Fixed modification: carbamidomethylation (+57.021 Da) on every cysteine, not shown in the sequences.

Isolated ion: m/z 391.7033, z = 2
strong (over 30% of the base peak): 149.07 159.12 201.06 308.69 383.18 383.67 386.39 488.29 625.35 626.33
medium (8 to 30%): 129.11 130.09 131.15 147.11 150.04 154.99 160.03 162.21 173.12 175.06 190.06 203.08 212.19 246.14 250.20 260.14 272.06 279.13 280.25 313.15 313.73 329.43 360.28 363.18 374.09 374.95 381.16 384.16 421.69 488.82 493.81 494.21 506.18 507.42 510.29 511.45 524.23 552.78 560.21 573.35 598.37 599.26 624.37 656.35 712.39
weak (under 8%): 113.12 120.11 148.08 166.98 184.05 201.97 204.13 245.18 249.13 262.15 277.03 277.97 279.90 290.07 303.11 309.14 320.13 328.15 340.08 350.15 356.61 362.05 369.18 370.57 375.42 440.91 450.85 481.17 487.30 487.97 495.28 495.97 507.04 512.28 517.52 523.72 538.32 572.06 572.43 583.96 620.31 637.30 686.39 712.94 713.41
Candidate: ASNSYLK
Certainty: 0.90
Modifications: none
Chemical formula: C34H55N9O12
Calculated monoisotopic mass: 781.3970 Da
Error: -6.3 ppm
Cleavages seen: 5 of 6
Protein: Amidophosphoribosyltransferase (AB1Y20_022375, A0AB34JIM6)
Location: 513-519
Species: Prymnesium parvum
Precursor neutral mass: 781.392 Da
Residues whose order the peaks leave open: A1-S2
Peak labels:
y1-H2O	129.11
y1	147.11
b2	159.12
a3	245.18
y2	260.14
b4	360.28
prec-H2O^2	383.18
prec-NH3^2	383.67
b5-NH3	506.18
y4	510.29
y5	624.37

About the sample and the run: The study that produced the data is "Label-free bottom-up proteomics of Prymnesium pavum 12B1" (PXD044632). Sample: Prymnesium parvum. Digestion of the proteins employed trypsin. Fragmentation by CID; spectra measured on Orbitrap Fusion. MS2 resolution: low (0.5 m/z tolerance).